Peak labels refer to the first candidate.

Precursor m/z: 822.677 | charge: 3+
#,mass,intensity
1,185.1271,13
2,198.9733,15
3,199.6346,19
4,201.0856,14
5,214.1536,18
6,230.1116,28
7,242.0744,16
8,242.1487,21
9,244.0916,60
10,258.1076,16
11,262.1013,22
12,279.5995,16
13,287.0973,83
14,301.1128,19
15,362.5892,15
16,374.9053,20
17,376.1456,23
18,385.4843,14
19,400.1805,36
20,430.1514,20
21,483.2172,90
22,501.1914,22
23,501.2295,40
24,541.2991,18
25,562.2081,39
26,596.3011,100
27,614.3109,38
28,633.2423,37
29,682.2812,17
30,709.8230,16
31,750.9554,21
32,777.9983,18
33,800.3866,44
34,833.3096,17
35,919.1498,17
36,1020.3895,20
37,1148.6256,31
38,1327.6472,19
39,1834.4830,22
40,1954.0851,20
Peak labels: 262.1013 y2 | 376.1456 y4 | 562.2081 y6 | 633.2423 y7 | 833.3096 y9 | 287.0973 b2 | 400.1805 b3 | 501.2295 b4 | 614.3109 b5 | 800.3866 b6 | 244.0916 y2-H2O | 301.1128 y3-H2O | 483.2172 b4-H2O | 596.3011 b5-H2O | 201.0856 internal EA | 230.1116 internal TQ | 258.1076 internal EAG | 430.1514 internal QGDE
Best match: [+57.0215]-DNLTLWTSDTQGDEAEAGEGGEN
Confidence: tentative
Next best: none in contention

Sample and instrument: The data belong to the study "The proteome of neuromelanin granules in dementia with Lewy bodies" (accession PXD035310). Organism: Homo sapiens. Digestion was done with trypsin. Acquisition details: instrument Orbitrap Fusion Lumos, fragmentation HCD.